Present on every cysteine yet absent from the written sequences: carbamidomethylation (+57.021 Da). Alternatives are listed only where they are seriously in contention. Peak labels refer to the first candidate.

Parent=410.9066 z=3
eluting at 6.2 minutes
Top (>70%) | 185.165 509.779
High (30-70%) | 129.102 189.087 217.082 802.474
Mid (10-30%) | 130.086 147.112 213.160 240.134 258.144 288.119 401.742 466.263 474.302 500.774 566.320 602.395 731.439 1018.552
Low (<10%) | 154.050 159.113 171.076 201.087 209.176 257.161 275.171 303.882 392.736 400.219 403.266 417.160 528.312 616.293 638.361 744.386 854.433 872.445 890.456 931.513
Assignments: y1 +K (147.11); y2 +Q (275.17); y3 +K (403.27); y4 +A (474.30); y5 +K (602.40); y6 +E (731.44); y7 +A (802.47); y7^2 (401.74); y8 +E (931.51); y8^2 (466.26); y9 +S (1018.55); y9^2 (509.78); y10^2 +I (566.32); b2 +VI (213.16); y1-H2O (129.10); y1-NH3 (130.09); y2-H2O (257.16); y2-NH3 (258.14); y7-H2O^2 (392.74); y9-H2O^2 (500.77); a2 (185.17); int SE-CO (189.09); int EA (201.09); int SE (217.08); int SEA (288.12); int AEKA (400.22); int SEAE (417.16)
Assignment: VISEAEKAKQK 99%
Modified residues: none; Formula: C53H95N15O18; Calculated monoisotopic mass: 1229.6980 Da; Backbone bonds with an ion: 10 of 10; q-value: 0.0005; Protein: 3-hydroxyisobutyryl-CoA hydrolase, mitochondrial (HIBCH, Q6NVY1); Protein positions: 102-112; Protein's organism: Homo sapiens; Precursor neutral mass: 1229.698 Da; Order not fixed by the main ion series: none

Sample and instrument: Sample from Homo sapiens. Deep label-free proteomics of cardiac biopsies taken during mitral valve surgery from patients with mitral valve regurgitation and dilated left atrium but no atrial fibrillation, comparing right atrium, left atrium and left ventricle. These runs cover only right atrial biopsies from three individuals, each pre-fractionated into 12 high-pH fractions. Sample details: material: right atrium biopsy; clinical group: mitral valve regurgitation; fraction: 11. For digestion, trypsin was used. Note that the data were acquired on Q Exactive with HCD fragmentation.